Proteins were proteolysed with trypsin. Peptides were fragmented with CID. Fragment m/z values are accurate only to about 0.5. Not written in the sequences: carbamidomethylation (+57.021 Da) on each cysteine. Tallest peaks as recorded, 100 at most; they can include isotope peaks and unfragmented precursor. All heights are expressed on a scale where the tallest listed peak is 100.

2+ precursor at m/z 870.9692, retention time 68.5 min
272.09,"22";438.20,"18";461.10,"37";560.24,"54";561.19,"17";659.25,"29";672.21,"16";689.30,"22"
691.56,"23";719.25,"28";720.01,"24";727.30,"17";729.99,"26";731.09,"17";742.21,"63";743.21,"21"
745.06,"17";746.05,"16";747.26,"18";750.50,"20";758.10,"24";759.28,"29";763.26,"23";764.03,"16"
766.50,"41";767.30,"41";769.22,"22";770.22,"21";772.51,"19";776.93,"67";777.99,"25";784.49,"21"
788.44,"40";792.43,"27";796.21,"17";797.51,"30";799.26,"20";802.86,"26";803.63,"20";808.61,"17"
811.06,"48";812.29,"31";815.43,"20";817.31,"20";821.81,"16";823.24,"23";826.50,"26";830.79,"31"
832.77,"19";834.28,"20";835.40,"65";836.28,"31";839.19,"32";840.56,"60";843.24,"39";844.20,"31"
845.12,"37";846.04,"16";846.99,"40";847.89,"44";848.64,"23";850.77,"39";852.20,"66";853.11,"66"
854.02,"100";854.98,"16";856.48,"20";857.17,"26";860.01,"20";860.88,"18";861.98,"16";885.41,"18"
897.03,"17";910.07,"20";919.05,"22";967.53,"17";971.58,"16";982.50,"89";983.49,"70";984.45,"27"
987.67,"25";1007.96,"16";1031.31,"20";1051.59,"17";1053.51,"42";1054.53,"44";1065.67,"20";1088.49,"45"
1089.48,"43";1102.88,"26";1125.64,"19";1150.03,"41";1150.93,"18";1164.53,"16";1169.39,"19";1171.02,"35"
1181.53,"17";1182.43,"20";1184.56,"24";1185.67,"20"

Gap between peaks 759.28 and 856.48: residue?
Taking the difference yields 97.20, in agreement with proline (P), residue mass 97.05.

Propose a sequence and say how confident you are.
{"ALENEMAPILVVATNR": "secure"}

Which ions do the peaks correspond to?
982.50: y9, 983.49: y9 isotope, 835.40: y15(2+), 742.21: b7-NH3, 560.24: y5, 1053.51: y10, 461.10: y4, 759.28: b7, 659.25: y6, 1184.56: y11, 272.09: y2-NH3, 743.21: b7-NH3 isotope, 856.48: b8, 1185.67: y11 isotope, 772.51: y7, 885.41: y8, 1181.53: b11, 561.19: y5 isotope, 1164.53: b11-NH3

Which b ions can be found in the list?
b7, b8 and b11.

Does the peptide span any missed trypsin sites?
Zero.

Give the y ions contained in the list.
y4, y5, y6, y7, y8, y9, y10, y11 and y15.